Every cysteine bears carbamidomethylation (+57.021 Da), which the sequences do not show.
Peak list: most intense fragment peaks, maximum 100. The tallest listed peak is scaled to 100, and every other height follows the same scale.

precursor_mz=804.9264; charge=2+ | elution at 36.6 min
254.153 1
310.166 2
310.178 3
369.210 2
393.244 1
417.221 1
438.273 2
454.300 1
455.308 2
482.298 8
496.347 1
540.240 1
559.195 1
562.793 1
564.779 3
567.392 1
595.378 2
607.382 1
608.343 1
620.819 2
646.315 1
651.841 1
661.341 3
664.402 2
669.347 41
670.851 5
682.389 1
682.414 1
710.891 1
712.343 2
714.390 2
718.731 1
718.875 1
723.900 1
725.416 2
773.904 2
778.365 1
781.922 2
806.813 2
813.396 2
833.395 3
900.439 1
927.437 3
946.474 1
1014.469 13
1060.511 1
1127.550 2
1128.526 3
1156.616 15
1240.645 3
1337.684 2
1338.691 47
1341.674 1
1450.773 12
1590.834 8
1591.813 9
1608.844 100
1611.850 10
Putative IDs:
  ASLPLLSNTNCKKY (almost certain, 99%)
Precursor mass error: +2.6 ppm | Matched intensity: 60% | Bond coverage: 11 of 13 | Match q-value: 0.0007 | Organism: Bos taurus | Observed mass: 1607.838 Da | Stretches of unproven order: A1-S2, N10-C11
Peak labels: 310.178 is y2 +KY, 438.273 is y3 +K, 712.343 is y5 +NC, 813.396 is y6 +T, 927.437 is y7 +N, 1014.469 is y8 +S, 1127.550 is y9 +L, 1240.645 is y10 +L, 620.819 is y10(2+), 1337.684 is y11 +P, 669.347 is y11(2+), 1450.773 is y12 +L, 369.210 is b4, 482.298 is b5 +L, 595.378 is b6 +L, 682.414 is b7 +S, 714.390 is b13(2+), 254.153 is b3-H2O, 664.402 is b7-H2O, 454.300 is a5, 1608.844 is p

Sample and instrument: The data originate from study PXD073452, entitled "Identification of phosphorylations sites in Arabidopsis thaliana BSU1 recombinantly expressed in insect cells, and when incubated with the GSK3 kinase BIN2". The sample comes from Arabidopsis thaliana. The study maps in vitro phosphorylation sites of the Arabidopsis phosphatase BSU1 (Kelch domain, phosphatase domain and full-length protein) expressed in baculovirus-infected insect cells. The proteins were analysed alone (control) or after incubation with the GSK3 kinase BIN2 expressed in E. coli, with ATP and MgCl2. Protein cleavage by chymotrypsin.